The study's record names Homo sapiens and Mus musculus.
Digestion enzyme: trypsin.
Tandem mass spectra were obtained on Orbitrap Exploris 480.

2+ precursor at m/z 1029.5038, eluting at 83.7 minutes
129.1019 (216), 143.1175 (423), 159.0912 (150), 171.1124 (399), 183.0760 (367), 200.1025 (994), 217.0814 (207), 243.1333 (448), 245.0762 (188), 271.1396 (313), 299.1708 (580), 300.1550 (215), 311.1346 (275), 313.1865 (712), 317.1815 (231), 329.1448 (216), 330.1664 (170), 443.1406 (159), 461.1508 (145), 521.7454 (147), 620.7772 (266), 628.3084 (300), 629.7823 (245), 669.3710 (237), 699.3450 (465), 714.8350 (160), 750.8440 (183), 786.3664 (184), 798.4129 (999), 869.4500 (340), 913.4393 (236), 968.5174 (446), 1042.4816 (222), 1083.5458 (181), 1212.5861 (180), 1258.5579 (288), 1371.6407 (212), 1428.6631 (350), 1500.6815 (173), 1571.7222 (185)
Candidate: VAPSKWEAVDESELEAQAV
Assignment confidence: 99%
Modifications: none; Peptide ends: one end was not made by the enzyme
Ions assigned: 143.12 a2+, 159.09 Imm-W, 171.11 b2+, 271.14 int(AQA), 299.17 y3-H2O+, 300.16 y3-NH3+, 311.13 int(EAQ-H2O), 313.19 int(PSK), 317.18 y3+, 329.14 int(EAQ), 330.17 int(SEL), 461.15 int(DESE), 628.31 int(PSKWE), 669.37 b6+, 699.35 int(PSKWEA), 714.84 b13++, 798.41 b7+, 869.45 b8+, 968.52 b9+, 1083.55 b10+, 1212.59 b11+, 1428.66 b13+